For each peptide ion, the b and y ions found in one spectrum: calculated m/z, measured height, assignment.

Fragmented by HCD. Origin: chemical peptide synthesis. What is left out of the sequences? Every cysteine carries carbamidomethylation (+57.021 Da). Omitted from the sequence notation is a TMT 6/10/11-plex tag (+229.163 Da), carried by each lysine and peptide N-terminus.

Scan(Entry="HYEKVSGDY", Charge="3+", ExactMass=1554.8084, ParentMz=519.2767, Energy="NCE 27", productMz=[182.081,184.118,265.650,297.108,330.171,354.130,367.229,441.162,508.800,530.292,540.230,558.334,595.301,601.850,630.361,659.335,687.875,897.488,1026.531], i=[420,20,20,170,110,30,110,80,360,30,40,719,20,340,270,30,999,90,30], ann=["y1","b1²⁺","b2²⁺","y2","b3²⁺","y3","b1","y4","b4²⁺","b2","y5","b5²⁺","y8²⁺","b6²⁺","b7²⁺","b3","b8²⁺","y6","y7"])

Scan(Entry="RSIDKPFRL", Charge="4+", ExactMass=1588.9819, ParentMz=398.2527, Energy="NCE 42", productMz=[132.102,193.639,218.139,237.155,266.666,288.203,293.697,351.211,353.562,373.236,385.913,434.936,435.271,445.295,473.303,502.808,529.840,532.324,559.350,586.387,602.866,701.414], i=[30,290,30,160,30,40,70,999,150,30,40,90,140,110,150,70,10,190,30,20,10,90], ann=["y1","b1²⁺","y3²⁺","b2²⁺","y4²⁺","y2","b3²⁺","b4²⁺","b5³⁺","y7³⁺","b6³⁺","b7³⁺","y3","y5²⁺","b2","y6²⁺","b5²⁺","y4","y7²⁺","b3","y8²⁺","b4"])

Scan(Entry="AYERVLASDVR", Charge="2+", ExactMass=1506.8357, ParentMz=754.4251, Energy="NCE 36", productMz=[175.119,274.187,301.207,464.271,593.313,617.835,667.369,749.414,759.436,1234.663,1333.731], i=[130,999,30,20,20,70,20,20,20,280,10], ann=["y1","y2","b1","b2","b3","b9²⁺","b10²⁺","b4","y7","b9","b10"])

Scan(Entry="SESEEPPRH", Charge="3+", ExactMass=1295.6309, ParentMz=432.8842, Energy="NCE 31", productMz=[156.077,253.645,312.178,317.202,409.231,446.245,506.283,533.277,635.326,662.319,764.369,791.362], i=[120,260,70,70,529,490,999,639,160,879,80,260], ann=["y1","y4²⁺","y2","b1","y3","b2","y4","b3","y5","b4","y6","b5"])

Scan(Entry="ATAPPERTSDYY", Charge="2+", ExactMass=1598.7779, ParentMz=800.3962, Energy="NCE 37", productMz=[182.081,301.207,345.145,402.255,473.292,476.774,570.345,570.814,628.328,709.859,796.440,804.352,1030.448,1127.500,1198.537,1299.585], i=[40,310,60,490,909,110,120,40,999,60,180,200,120,509,180,230], ann=["y1","b1","y2","b2","b3","b7²⁺","b4","b9²⁺","b10²⁺","b11²⁺","b6","y6","y8","y9","y10","y11"])

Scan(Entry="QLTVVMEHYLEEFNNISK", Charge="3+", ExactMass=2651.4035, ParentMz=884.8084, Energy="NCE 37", productMz=[358.229,376.276,463.308,471.313,572.361,576.392,584.323,665.855,671.429,690.435,722.397,770.497,786.918,804.478,851.440,901.538,951.546,1030.580,1080.589,1167.639,1209.631,1322.715], i=[140,270,729,140,200,170,999,400,460,250,190,699,170,260,130,350,210,789,140,50,130,110], ann=["b1","y1","y2","b2","b3","y3","b8²⁺","b9²⁺","b4","y4","b10²⁺","b5","b11²⁺","y5","b12²⁺","b6","y6","b7","y7","b8","y8","y9"])

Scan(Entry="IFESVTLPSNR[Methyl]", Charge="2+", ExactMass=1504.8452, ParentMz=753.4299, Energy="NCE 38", productMz=[189.135,303.178,343.254,390.210,487.262,490.323,600.346,619.365,701.394,706.397,800.462,805.466,887.495,906.513,1016.537,1019.597,1163.605,1203.682,1317.725], i=[619,60,999,30,360,320,140,390,180,340,100,250,290,390,160,130,400,20,20], ann=["y1","y2","b1","y3","y4","b2","y5","b3","y6","b4","y7","b5","y8","b6","y9","b7","y10","b9","b10"])

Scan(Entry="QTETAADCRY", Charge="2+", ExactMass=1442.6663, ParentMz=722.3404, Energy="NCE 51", productMz=[182.081,338.182,358.229,459.276,498.213,588.319,689.367,760.404,856.362,946.468], i=[81,135,918,486,999,864,594,270,54,81], ann=["y1","y2","b1","b2","y3","b3","b4","b5","y7","b7"])

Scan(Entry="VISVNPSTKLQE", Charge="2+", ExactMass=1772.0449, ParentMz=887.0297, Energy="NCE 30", productMz=[148.060,276.119,329.239,442.323,516.300,529.355,628.423,692.932,722.914,742.466,746.461,749.474,813.503,847.509,926.551,934.541,1027.599,1031.593,1145.636,1244.705,1331.737,1444.821], i=[20,20,999,729,20,500,470,490,20,819,140,689,909,80,70,60,30,719,350,90,270,170], ann=["y1","y2","b1","b2","y7²⁺","b3","b4","b9²⁺","y11²⁺","b5","y4","b10²⁺","b11²⁺","y5","b7","y6","b8","y7","y8","y9","y10","y11"])